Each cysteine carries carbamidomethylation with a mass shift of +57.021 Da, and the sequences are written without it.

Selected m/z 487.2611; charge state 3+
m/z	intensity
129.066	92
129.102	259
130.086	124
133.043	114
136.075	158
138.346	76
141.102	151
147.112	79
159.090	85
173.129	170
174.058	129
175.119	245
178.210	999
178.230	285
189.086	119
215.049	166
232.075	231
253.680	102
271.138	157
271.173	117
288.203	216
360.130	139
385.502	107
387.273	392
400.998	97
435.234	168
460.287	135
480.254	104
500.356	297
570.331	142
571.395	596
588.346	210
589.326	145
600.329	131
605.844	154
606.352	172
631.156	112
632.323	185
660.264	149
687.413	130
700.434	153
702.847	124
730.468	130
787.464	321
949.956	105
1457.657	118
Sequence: ACQAK[GG]SEALVLR (99%)
PTMs: a diglycine remnant of ubiquitin on K5
Elemental formula: C60H106N20O20S
Calculated mass: 1458.7613 Da
Mass error: +0.1 ppm
Source protein: Centriole and centriolar satellite protein OFD1 (OFD1, O75665)
Taxon: Homo sapiens
Residues the ladder does not order: A1-C2, A4-K5
Annotation:
129.066	92	unassigned
129.102	259	unassigned
130.086	124	unassigned
133.043	114	Imm-C(cam)
136.075	158	unassigned
138.346	76	unassigned
141.102	151	unassigned
147.112	79	unassigned
159.090	85	unassigned
173.129	170	unassigned
174.058	129	unassigned
175.119	245	y1
178.210	999	unassigned
178.230	285	unassigned
189.086	119	unassigned
215.049	166	unassigned
232.075	231	b2
253.680	102	unassigned
271.138	157	unassigned
271.173	117	y2-NH3
288.203	216	y2
360.130	139	b3
385.502	107	unassigned
387.273	392	y3
400.998	97	unassigned
435.234	168	unassigned
460.287	135	unassigned
480.254	104	unassigned
500.356	297	y4
570.331	142	unassigned
571.395	596	y5
588.346	210	unassigned
589.326	145	unassigned
600.329	131	unassigned
605.844	154	y10-H2O++
606.352	172	unassigned
631.156	112	unassigned
632.323	185	unassigned
660.264	149	unassigned
687.413	130	unassigned
700.434	153	y6
702.847	124	unassigned
730.468	130	unassigned
787.464	321	y7
949.956	105	unassigned
1457.657	118	unassigned

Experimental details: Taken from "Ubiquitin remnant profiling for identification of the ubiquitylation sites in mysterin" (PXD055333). Organism: Homo sapiens. Sample conditions: strain: HEK293T; material: cells; genotype: mysterin RING finger mutant (H4014N) overexpression; extract: K-ε-GG ubiquitin remnant peptide enrichment. Digest: trypsin. Tandem mass spectra were obtained on Orbitrap Fusion Lumos by means of HCD fragmentation.